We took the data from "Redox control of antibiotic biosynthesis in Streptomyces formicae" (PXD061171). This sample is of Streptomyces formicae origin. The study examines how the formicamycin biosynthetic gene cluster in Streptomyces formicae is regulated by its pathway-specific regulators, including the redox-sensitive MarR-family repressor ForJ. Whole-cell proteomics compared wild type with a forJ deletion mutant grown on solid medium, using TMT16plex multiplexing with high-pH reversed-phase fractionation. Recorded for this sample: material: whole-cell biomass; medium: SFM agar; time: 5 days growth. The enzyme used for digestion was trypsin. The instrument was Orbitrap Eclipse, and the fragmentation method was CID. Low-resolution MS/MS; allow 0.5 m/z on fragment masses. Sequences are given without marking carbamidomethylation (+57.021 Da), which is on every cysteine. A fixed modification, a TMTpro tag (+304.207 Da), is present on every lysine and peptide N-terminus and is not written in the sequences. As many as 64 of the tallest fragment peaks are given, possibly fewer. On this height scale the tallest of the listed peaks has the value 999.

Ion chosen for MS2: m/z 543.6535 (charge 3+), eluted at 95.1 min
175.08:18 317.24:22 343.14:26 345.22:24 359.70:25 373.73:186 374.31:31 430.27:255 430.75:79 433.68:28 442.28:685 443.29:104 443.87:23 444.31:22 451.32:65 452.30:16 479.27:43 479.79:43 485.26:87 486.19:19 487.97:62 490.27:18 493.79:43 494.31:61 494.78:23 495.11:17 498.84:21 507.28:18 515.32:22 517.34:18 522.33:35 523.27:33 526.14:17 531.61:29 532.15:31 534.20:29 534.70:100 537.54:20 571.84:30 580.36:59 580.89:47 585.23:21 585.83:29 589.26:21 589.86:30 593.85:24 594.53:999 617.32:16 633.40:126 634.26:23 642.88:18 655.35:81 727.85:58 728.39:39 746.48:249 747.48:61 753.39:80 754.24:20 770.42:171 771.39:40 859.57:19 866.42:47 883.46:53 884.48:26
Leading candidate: AAWLLDNVPGLR [99%]
Molecular formula: C69[13C]7H122N18[15N]2O19
Calculated mass: 1627.9371 Da
Error: +1.0 ppm
Share of listed intensity explained: 68%
Cleavages seen: 7 of 11
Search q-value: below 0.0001
Neutral mass: 1627.939 Da
Order not shown by the fragments: A1-W3, N7-V8, G10-L11
Peaks accounted for:
175.08 18 y1
317.24 22 ?
343.14 26 ?
345.22 24 y3
359.70 25 ?
373.73 186 b4^2+
374.31 31 ?
430.27 255 b5^2+ or b2-NH3
430.75 79 ?
433.68 28 ?
442.28 685 y4
443.29 104 y4 iso1
443.87 23 ?
444.31 22 ?
451.32 65 ?
452.30 16 ?
479.27 43 ?
479.79 43 ?
485.26 87 ?
486.19 19 ?
487.97 62 ?
490.27 18 ?
493.79 43 ?
494.31 61 ?
494.78 23 ?
495.11 17 ?
498.84 21 y9^2+
507.28 18 ?
515.32 22 ?
517.34 18 ?
522.33 35 ?
523.27 33 ?
526.14 17 ?
531.61 29 ?
532.15 31 ?
534.20 29 ?
534.70 100 ?
537.54 20 ?
571.84 30 ?
580.36 59 ?
580.89 47 ?
585.23 21 ?
585.83 29 ?
589.26 21 ?
589.86 30 ?
593.85 24 ?
594.53 999 b8^2+
617.32 16 ?
633.40 126 b3
634.26 23 b3 iso1
642.88 18 ?
655.35 81 y6
727.85 58 ?
728.39 39 ?
746.48 249 b4
747.48 61 b4 iso1
753.39 80 y7-NH3
754.24 20 y7-NH3 iso1
770.42 171 y7
771.39 40 y7 iso1
859.57 19 b5
866.42 47 ?
883.46 53 y8
884.48 26 y8 iso1